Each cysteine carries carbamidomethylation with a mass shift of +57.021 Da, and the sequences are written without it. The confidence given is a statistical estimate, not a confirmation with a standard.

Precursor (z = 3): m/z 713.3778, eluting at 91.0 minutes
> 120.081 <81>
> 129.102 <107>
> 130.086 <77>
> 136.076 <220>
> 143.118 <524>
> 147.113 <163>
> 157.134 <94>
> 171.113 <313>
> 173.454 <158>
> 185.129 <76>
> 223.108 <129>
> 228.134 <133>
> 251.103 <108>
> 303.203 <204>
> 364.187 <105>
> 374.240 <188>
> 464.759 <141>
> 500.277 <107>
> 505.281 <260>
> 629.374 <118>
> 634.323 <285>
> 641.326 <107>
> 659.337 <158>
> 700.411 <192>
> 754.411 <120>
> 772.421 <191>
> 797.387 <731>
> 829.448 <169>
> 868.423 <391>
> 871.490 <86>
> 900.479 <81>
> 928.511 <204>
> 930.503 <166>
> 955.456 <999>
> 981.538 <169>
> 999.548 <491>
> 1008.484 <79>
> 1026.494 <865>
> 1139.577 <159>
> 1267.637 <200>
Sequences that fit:
1) GLGSSSAVIVGAIASAYEMAGVK [99%]
Formula: C93H156N24O31S; Calculated monoisotopic mass: 2137.1089 Da; Mass error: +1.2 ppm; Intensity explained: 83%; Bond coverage: 16 of 22; Species: Sulfurospirillum multivorans; Residues whose order the peaks leave open: G1-L2, S4-V8, G21-V22
Identified fragments:
> 120.081 <81> (unknown)
> 129.102 <107> (y1-H2O)
> 130.086 <77> (y1-NH3)
> 136.076 <220> (immonium Y)
> 143.118 <524> (a2)
> 147.113 <163> (y1)
> 157.134 <94> (internal AI-CO)
> 171.113 <313> (b2)
> 173.454 <158> (unknown)
> 185.129 <76> (internal AI)
> 223.108 <129> (unknown)
> 228.134 <133> (b3)
> 251.103 <108> (unknown)
> 303.203 <204> (y3)
> 364.187 <105> (unknown)
> 374.240 <188> (y4)
> 464.759 <141> (unknown)
> 500.277 <107> (unknown)
> 505.281 <260> (y5)
> 629.374 <118> (unknown)
> 634.323 <285> (y6)
> 641.326 <107> (b8-H2O)
> 659.337 <158> (b8)
> 700.411 <192> (unknown)
> 754.411 <120> (b9-H2O)
> 772.421 <191> (b9)
> 797.387 <731> (y7)
> 829.448 <169> (unknown)
> 868.423 <391> (y8)
> 871.490 <86> (b10)
> 900.479 <81> (unknown)
> 928.511 <204> (b11)
> 930.503 <166> (unknown)
> 955.456 <999> (y9)
> 981.538 <169> (b12-H2O)
> 999.548 <491> (b12)
> 1008.484 <79> (y10-H2O)
> 1026.494 <865> (y10)
> 1139.577 <159> (y11)
> 1267.637 <200> (y13)
Probably co-isolated: SYLIDLNYDITEAANIGVR (3+), giving 251.10 = b2; 364.19 = b3; 629.37 = y6; 700.41 = y7; 829.45 = y8; 930.50 = y9

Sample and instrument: Organisms in this study: Sulfurospirillum multivorans and Sulfurospirillum cavolei NBRC 109482. Enzyme used for proteolysis: trypsin. Mass spectrometer Orbitrap Fusion, fragmentation HCD.